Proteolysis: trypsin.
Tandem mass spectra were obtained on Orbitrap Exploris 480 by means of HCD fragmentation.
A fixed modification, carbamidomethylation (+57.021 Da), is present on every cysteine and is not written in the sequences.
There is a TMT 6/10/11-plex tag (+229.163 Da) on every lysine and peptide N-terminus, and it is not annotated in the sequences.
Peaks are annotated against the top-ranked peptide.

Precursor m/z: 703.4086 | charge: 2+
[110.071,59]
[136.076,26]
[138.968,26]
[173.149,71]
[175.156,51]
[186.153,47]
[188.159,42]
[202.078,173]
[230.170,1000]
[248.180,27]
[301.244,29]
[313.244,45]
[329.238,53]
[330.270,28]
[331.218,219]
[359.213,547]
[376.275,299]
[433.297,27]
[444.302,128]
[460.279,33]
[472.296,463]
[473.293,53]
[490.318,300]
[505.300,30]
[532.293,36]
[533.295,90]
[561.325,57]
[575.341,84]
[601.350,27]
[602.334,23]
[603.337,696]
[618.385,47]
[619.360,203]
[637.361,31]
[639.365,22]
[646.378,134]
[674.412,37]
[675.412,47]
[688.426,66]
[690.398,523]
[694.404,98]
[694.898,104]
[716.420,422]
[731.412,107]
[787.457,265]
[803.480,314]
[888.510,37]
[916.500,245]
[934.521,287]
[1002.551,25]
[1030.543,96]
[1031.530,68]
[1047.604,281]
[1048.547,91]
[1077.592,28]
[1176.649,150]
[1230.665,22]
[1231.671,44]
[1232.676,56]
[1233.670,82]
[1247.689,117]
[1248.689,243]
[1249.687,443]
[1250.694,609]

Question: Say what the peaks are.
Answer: 376.28 [y1+ +K] | 490.32 [y2+ +N] | 619.36 [y3+ +E] | 690.40 [y4+ +A] | 803.48 [y5+ +I] | 934.52 [y6+ +M] | 1047.60 [y7+ +L] | 359.21 [b1+ +E] | 472.30 [b2+ +L] | 603.34 [b3+ +M] | 716.42 [b4+ +I] | 787.46 [b5+ +A] | 916.50 [b6+ +E] | 1030.54 [b7+ +N] | 473.29 [y2-NH3+] | 601.35 [y3-H2O+] | 602.33 [y3-NH3+] | 331.22 [a1+] | 444.30 [a2+] | 575.34 [a3+] | 688.43 [a4+] | 888.51 [a6+] | 1002.55 [a7+] | 694.40 [prec-H2O++] | 694.90 [prec-NH3++] | 230.17 [tag ion]

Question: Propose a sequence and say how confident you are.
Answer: ELMIAENK (99%)

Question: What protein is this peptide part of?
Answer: Catalase (EU348_10760, A0A411DMR4, Chryseobacterium indologenes), residues 633 to 640.

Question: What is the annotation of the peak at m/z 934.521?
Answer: m/z 934.521: y6+, the last 6 residues (MIAENK), charge 1+.

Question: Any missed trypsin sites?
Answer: It has none.

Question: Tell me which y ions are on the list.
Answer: y1, y2, y3, y4, y5, y6 and y7.